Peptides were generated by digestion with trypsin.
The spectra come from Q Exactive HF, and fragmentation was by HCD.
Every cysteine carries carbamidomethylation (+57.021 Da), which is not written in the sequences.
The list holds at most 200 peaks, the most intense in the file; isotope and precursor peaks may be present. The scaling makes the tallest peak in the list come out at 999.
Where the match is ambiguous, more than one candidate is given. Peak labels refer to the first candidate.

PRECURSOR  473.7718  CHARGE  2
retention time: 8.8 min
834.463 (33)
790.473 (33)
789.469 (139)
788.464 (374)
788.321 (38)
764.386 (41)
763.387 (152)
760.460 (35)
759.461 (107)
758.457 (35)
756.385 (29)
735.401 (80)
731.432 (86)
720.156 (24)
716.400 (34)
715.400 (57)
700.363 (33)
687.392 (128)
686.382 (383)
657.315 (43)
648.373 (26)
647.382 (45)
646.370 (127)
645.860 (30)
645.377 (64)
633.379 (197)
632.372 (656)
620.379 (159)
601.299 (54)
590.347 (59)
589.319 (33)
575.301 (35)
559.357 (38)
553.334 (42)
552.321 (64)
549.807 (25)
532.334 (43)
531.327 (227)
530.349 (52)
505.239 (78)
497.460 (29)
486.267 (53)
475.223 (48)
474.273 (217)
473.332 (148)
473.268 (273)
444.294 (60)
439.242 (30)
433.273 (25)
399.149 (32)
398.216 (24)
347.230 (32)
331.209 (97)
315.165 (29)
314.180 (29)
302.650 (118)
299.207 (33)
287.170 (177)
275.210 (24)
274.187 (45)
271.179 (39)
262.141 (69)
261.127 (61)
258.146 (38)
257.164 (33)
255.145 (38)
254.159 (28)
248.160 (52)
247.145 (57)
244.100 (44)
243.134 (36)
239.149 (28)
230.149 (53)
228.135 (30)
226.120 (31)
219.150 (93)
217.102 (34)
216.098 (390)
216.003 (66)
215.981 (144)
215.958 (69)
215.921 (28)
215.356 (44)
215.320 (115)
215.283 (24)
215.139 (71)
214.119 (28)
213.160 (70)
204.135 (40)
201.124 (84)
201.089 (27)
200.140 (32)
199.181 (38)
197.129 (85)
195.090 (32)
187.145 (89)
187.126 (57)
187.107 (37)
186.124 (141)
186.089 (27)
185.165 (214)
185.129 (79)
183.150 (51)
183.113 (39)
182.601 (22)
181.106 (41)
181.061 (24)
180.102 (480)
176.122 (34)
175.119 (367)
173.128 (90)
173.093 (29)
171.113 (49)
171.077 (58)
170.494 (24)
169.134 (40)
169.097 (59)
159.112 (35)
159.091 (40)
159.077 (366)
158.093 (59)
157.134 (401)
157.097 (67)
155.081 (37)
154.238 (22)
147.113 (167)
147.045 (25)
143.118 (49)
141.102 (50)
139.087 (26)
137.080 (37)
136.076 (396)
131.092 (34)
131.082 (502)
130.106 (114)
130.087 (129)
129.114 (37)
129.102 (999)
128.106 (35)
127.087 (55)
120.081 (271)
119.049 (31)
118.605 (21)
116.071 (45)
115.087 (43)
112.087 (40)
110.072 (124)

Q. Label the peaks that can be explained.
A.
mz,ion
175.12,y1 +R
274.19,y2 +V
331.21,y3 +G
444.29,y4 +I
531.33,y5 +S
632.37,y6 +T
788.46,y8 +GV
159.08,b2 +SA
216.10,b3 +G
315.17,b4 +V
158.09,y1-NH3
257.16,y2-NH3
314.18,y3-NH3
131.08,a2
287.17,a4
228.14,internal AGV
258.15,internal GVT
112.09,immonium R-NH3
129.11,immonium R
176.12,y1 isotope
217.10,b3 isotope
532.33,y5 isotope
633.38,y6 isotope
789.47,y8 isotope
790.47,y8 2nd isotope

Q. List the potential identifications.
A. {"SAGVTSIGVR": "almost certain"}

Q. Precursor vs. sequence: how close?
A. Theory gives m/z 473.7694; the error is then +5.0 ppm.

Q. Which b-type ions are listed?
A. b2, b3 and b4.